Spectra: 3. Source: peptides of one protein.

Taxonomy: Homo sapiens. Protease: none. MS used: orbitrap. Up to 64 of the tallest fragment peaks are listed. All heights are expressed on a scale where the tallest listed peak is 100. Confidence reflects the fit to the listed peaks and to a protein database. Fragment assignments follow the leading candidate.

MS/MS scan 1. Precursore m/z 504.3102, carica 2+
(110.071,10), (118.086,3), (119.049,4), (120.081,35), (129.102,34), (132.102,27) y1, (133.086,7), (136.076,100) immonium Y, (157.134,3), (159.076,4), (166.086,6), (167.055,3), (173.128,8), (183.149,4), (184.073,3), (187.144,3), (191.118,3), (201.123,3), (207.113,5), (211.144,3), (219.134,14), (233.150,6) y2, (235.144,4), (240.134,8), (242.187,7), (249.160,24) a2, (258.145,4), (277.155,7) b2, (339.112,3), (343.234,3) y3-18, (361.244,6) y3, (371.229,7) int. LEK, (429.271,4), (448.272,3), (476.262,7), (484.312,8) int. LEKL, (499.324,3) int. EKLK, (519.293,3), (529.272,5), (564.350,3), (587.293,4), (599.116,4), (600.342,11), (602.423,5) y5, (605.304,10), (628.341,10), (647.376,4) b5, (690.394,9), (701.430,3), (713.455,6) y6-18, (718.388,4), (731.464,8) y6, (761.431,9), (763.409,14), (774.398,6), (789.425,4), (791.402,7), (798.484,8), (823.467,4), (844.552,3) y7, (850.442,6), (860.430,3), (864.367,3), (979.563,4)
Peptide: YLEKLKTI
Chance of being right: 0.99
Lower-ranked matches: -

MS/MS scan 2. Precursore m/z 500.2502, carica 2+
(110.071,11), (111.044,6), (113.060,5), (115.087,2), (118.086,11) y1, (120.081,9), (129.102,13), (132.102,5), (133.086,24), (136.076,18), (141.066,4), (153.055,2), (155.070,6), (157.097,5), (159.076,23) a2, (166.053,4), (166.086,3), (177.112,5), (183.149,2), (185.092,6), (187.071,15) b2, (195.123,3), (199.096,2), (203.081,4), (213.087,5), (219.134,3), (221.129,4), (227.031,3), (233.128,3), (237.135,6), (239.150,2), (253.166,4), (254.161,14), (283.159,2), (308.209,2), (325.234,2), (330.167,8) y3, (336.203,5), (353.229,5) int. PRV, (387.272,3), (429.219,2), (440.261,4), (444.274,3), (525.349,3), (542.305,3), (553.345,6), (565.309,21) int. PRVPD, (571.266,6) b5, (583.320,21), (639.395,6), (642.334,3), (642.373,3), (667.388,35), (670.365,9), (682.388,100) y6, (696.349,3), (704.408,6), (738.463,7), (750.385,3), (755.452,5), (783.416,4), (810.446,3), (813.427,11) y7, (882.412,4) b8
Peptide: DAMPRVPDV
Chance of being right: 0.99
Lower-ranked matches: -

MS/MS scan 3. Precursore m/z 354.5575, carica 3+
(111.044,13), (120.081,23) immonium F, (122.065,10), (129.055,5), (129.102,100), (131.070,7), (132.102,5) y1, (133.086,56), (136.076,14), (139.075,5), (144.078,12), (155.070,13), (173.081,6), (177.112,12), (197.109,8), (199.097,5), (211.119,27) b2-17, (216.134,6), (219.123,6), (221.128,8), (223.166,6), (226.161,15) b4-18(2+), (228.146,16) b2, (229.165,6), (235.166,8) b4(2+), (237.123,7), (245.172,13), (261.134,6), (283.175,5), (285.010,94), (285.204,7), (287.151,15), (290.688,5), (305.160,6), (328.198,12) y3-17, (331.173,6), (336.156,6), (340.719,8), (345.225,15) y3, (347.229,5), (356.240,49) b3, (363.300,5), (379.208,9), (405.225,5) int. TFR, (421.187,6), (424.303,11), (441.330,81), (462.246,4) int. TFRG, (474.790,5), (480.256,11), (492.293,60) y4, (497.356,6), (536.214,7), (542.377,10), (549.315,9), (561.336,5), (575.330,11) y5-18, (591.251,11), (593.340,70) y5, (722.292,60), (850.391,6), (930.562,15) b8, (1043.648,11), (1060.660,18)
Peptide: ARKLTFRGL
Chance of being right: 0.99
Lower-ranked matches: -

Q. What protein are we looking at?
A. Plectin (PLEC, Q15149).